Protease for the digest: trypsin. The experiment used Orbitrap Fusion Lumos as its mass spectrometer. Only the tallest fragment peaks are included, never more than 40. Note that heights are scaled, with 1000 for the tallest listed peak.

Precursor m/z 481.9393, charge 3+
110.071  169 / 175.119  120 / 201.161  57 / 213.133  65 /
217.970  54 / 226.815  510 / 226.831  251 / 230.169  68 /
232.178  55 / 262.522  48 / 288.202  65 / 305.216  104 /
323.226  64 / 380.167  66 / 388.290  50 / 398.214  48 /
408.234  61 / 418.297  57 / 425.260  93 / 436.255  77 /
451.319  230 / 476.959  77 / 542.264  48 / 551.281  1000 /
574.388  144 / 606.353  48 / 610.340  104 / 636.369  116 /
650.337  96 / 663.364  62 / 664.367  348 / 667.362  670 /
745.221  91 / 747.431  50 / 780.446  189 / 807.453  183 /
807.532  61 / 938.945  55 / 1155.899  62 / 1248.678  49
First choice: [TMTpro]-MDIIGGQHLR - 99%
Mods: a TMTpro tag on the N-terminus
Error: -1.9 ppm
Share of listed intensity explained: 58%
Order not fixed by the main ion series: G6-Q7
Marked peaks:
- y1 +R, 175.12
- y2 +L, 288.20
- y3 +H, 425.26
- y3++, 213.13
- y5 +GQ, 610.34
- y6 +G, 667.36
- y7 +I, 780.45
- b1 +[TMTpro]-M, 436.26
- b2 +D, 551.28
- b3 +I, 664.37
- y3-NH3, 408.23
- y6-NH3, 650.34
- a3, 636.37
- GGQH internal, 380.17
- imm H, 110.07
- whole tag, 305.22